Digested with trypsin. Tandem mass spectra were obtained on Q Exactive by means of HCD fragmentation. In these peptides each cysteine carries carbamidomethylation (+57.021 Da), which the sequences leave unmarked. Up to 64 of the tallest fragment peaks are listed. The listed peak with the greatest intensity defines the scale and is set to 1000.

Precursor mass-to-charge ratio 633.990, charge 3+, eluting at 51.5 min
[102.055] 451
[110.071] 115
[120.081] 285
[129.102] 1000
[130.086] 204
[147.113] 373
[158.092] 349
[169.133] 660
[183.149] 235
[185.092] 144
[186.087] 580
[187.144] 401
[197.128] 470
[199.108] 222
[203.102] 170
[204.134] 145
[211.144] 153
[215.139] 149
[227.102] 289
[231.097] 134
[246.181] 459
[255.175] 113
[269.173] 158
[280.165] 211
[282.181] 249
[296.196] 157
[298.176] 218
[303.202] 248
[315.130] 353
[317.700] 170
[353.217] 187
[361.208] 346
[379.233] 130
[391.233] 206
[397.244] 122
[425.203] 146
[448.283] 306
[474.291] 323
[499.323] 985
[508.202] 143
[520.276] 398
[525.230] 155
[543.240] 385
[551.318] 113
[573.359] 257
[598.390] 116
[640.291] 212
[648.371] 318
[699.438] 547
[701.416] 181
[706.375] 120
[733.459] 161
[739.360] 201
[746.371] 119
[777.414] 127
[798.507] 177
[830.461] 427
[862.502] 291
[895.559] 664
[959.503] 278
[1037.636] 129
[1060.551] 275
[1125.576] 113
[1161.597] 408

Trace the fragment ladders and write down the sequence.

Precursor record: m/z 633.990 | charge 3+ | neutral mass 1898.948 Da.

Beginning at water plus a proton (19.018), read the y ions from the C-terminus:
y1 147.113: +128.095 = K
y2 246.181: +99.068 = V
y3 361.208: +115.027 = D
y4 474.291: +113.083 = L/I
y5 573.359: +99.068 = V
y6 701.416: +128.057 = Q
y7 830.461: +129.045 = E
y8 959.503: +129.042 = E
y9 1060.551: +101.048 = T
y10 1161.597: +101.046 = T
Last y ion to MH+: 738.36 = a gap (residues unknown)

From a start of one proton (1.007), the b ions read from the N-terminal end:
b2 186.087: +185.080 = a gap that fits A + N, or G + Q (order open)
b3 315.130: +129.043 = E
b5 543.240: +228.110 = a gap that fits D + L/I, or E + V, or M + P (order open)
b6 640.291: +97.051 = P
b7 739.360: +99.069 = V

Partial sequence: {185.080}E{228.110}PVTTEEQVLDVK. Read L as L or I.

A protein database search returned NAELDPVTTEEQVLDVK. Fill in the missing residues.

NA accounts for the 185.080 gap (calc. 185.080).
LD accounts for the 228.110 gap (calc. 228.111).
Whole peptide: calculated 1898.947 Da, measured 1898.948.

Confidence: firm, 99%
Assignments: 102.055 is imm(E) | 129.102 is y1-H2O | 130.086 is y1-NH3 | 147.113 is y1 | 158.092 is a2 | 186.087 is b2 | 246.181 is y2 | 280.165 is internal-PVT-H2O | 298.176 is internal-PVT | 315.130 is b3 | 361.208 is y3 | 474.291 is y4 | 525.230 is b5-H2O | 543.240 is b5 | 573.359 is y5 | 640.291 is b6 | 701.416 is y6 | 739.360 is b7 | 830.461 is y7 | 959.503 is y8 | 1060.551 is y9 | 1161.597 is y10